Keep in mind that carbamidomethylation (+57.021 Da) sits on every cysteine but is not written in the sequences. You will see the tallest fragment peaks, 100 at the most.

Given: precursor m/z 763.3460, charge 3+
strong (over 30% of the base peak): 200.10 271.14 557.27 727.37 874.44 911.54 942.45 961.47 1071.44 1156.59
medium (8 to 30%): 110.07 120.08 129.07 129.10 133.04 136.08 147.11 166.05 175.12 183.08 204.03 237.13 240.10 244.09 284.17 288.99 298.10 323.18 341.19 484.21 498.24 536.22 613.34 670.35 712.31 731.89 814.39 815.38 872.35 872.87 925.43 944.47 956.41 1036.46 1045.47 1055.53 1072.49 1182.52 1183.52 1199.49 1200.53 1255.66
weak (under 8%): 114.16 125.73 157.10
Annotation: 110.07 immonium H, 120.08 immonium F, 129.10 y1-H2O, 133.04 immonium C(cam), 147.11 y1, 183.08 b2-NH3, 200.10 b2, 244.09 internal DQ, 284.17 y2, 298.10 internal HC, 323.18 y3-H2O, 341.19 y3, 536.22 b9++, 557.27 y5, 670.35 y6, 727.37 y7, 874.44 y8, 956.41 b8, 961.47 y9, 1036.46 y18-NH3++, 1071.44 b9, 1199.49 b10
What it could be:
  AQCSVHCLDQQSFGLSEGHK (0.99)
Modified residues: only the fixed ones; Formula: C94H146N30O33S2; Theoretical neutral mass: 2287.0110 Da; Mass error: +2.3 ppm; Matched intensity: 51%; Source protein: Phospholipase (TGME49_306330, S8EYN1); Position in protein: 106-125; Protein's organism: Toxoplasma gondii; Precursor neutral mass: 2287.016 Da; Stretches of unproven order: A1-Q2, C3-L8, S16-E17

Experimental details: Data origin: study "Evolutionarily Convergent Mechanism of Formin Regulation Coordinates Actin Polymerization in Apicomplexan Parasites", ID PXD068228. Biological source: Toxoplasma gondii ME49. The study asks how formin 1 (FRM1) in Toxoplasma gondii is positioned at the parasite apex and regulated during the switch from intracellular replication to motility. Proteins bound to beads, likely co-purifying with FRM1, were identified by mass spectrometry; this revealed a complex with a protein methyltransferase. Conditions of this sample: strain: ME49; extract: in-gel tryptic digest. The digesting enzyme was trypsin. Data were collected on Orbitrap Eclipse.